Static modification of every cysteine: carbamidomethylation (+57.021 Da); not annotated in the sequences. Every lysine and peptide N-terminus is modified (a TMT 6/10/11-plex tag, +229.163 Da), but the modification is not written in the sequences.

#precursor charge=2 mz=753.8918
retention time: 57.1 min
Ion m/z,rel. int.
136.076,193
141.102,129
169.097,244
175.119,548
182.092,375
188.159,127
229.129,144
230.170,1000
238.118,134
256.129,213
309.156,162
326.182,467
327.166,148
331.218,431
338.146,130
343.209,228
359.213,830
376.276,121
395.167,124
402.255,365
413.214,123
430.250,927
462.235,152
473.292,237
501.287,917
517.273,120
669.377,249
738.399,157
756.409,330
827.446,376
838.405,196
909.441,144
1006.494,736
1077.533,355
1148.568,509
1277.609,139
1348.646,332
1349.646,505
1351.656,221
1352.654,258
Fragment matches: y1 +R (175.119), y3 +PA (343.209), y5 +SS (517.273), y8 +SAY (838.405), y9 +A (909.441), y10 +P (1006.494), y12 +AA (1148.568), b1 +E (359.213), b2 +A (430.250), b3 +A (501.287), b5 +PA (669.377), b6 +S (756.409), b7 +A (827.446), b9 +YS (1077.533), y2-NH3 (229.129), y3-NH3 (326.182), y4-NH3 (413.214), b6-H2O (738.399), a1 (331.218), a2 (402.255), a3 (473.292), internal AP-CO (141.102), internal AP (169.097), internal PAS-H2O (238.118), internal PAS (256.129), internal APAS (327.166), Y immonium (136.076), whole tag (230.170)
Hits:
1. EAAPASAYSSPAR - 99%
PTMs: only the fixed ones | Formula: C62[13C]4H104N17[15N]O22 | Calculated mass: 1505.7677 Da | Mass error: +0.9 ppm | Stretches of unproven order: P11-A12

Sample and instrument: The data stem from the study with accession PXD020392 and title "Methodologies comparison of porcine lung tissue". Species: Sus scrofa domesticus. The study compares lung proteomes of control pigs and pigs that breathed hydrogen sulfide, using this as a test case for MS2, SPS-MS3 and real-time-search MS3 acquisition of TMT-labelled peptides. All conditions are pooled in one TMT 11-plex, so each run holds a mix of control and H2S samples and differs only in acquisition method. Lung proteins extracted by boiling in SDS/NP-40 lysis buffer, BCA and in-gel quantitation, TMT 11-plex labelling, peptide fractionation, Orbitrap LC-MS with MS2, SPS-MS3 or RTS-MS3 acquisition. Experimental condition: material: lung tissue; tmt mix: control and hydrogen sulfide inhalation lung samples; fraction: fraction 4. Cleaved with trypsin. The measurements used Orbitrap Fusion Lumos as the mass spectrometer and HCD for fragmentation.